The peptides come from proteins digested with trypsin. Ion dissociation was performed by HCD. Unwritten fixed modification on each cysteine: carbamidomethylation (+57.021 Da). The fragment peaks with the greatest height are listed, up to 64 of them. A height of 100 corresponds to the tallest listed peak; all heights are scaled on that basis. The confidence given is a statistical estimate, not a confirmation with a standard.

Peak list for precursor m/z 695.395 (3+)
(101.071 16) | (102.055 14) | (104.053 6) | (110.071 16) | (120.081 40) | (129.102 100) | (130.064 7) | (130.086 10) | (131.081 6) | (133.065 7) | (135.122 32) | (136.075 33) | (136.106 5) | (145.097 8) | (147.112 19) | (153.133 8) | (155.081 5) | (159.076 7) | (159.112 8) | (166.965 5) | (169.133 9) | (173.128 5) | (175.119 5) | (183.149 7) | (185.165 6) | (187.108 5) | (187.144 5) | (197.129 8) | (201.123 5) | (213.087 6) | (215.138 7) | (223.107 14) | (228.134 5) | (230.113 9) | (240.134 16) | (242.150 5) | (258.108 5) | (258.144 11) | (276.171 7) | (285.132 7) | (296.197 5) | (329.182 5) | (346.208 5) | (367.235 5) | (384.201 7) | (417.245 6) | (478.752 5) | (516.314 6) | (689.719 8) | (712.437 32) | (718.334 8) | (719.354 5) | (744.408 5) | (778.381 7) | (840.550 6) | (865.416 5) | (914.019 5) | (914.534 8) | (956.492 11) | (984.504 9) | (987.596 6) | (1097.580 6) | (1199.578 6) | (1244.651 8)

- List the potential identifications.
  KELQELNELFKPVVAAQK, probability 0.99

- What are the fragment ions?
  101.071 imm Q
102.055 imm E
120.081 imm F
129.102 y1-H2O
130.086 y1-NH3
147.112 y1
240.134 b2-H2O
242.150 internal VAA
258.144 b2
296.197 internal PVV
329.182 y3-NH3
346.208 y3
367.235 internal PVVA
417.245 y4
516.314 y5
689.719 p-NH3^3+
712.437 y7
914.019 y16^2+
984.504 b8
987.596 y9
1097.580 b9
1244.651 b10

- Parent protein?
  Zinc finger CCCH domain-containing protein 15 (ZC3H15, Q8WU90), residues 76 to 93.

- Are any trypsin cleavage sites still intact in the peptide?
  The missed-cleavage count is 1, with no cut after K1.